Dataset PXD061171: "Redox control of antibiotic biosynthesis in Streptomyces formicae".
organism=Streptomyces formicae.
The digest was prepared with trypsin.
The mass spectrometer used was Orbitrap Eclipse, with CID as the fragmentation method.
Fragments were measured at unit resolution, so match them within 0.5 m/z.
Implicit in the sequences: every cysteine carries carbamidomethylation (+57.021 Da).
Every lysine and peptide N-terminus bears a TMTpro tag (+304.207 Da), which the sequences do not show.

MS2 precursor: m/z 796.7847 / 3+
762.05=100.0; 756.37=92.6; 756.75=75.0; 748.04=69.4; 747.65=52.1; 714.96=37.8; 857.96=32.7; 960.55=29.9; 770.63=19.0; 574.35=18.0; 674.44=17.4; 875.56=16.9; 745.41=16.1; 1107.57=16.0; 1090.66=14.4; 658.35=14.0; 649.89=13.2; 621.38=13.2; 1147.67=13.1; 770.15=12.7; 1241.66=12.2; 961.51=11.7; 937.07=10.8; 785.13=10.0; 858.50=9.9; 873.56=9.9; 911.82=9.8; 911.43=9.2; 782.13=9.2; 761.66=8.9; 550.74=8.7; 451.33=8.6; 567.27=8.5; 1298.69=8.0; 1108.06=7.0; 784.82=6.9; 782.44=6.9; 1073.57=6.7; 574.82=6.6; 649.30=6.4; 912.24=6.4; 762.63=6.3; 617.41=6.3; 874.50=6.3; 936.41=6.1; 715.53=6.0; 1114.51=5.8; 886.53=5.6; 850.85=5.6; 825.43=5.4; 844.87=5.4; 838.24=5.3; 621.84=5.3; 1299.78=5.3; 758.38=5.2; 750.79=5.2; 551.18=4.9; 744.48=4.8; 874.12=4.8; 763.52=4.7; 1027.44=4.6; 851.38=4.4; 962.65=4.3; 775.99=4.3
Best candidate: LATATLSQGPALSQAGTDLLR - very high
PTMs: only the fixed ones
Error: -0.9 ppm
Cleavages seen: 11 of 20
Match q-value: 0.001
Protein: Neopullulanase / Maltodextrin glucosidase (KY5_2221c, A0A291Q692)
Protein positions: 710-730
Species: Streptomyces formicae
Cleavage: one end was not made by the enzyme
Order not fixed by the main ion series: L1-L6, S7-Q8, P10-A11, D18-L20
Ion assignments: b9²⁺ (574.35) | y5 (617.41) | y12²⁺ (621.38) | y13²⁺ (649.89) | b11²⁺ (658.35) | y6 (674.44) | b12²⁺ (714.96) | b5-H2O (744.48) | y7 (745.41) | b13²⁺ (758.38) | b15²⁺ (857.96) | y8 (873.56) | b6 (875.56) | b16²⁺ (886.53) | b17²⁺ (937.07) | y9 (960.55) | y9 M+1 (961.51) | y10 (1073.57) | b8 (1090.66) | b20²⁺ (1107.57) | b9 (1147.67) | y12 (1241.66) | y13 (1298.69) | y13 M+1 (1299.78)